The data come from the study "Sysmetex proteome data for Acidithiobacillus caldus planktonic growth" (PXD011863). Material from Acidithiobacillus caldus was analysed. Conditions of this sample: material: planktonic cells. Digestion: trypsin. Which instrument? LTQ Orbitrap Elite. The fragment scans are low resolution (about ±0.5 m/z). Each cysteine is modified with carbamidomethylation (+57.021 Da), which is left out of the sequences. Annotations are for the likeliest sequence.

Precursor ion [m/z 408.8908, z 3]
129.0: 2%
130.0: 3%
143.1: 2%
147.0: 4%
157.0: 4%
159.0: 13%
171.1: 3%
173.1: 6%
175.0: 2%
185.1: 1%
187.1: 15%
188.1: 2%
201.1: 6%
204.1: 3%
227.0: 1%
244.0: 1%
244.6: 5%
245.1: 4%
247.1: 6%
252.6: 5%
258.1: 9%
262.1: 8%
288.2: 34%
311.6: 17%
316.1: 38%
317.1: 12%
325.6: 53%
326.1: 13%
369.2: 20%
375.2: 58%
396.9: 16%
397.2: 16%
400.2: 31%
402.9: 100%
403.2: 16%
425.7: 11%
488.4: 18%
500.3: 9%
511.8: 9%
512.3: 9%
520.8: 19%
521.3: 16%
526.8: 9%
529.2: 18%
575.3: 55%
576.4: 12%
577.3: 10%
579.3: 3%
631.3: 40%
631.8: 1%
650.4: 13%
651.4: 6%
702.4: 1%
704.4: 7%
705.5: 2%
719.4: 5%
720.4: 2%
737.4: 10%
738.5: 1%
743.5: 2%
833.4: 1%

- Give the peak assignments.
  402.9 precursor-H2O 3+, 375.2 y(3), 575.3 y(5), 325.6 b(6) 2+, 288.2 y(5) 2+, 369.2 b(7) 2+, 520.8 y(9) 2+, 488.4 y(4), 521.3 b(5), 650.4 b(6), 576.4 y(5) isotope, 425.7 b(8) 2+, 737.4 b(7), 511.8 y(9)-H2O 2+, 262.1 y(2), 704.4 y(6), 651.4 b(6) isotope, 244.6 y(4) 2+, 719.4 b(7)-H2O, 147.0 y(1), 130.0 y(1)-NH3, 705.5 y(6) isotope, 738.5 b(7) isotope

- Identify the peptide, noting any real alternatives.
  ALHQAESIIDK
Posterior probability: 99%

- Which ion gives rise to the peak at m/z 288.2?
  At m/z 288.2: y(5) 2+, corresponding to the last 5 residues (SIIDK), charge 2+.

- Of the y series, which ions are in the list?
  y1, y2, y3, y4, y5, y6 and y9.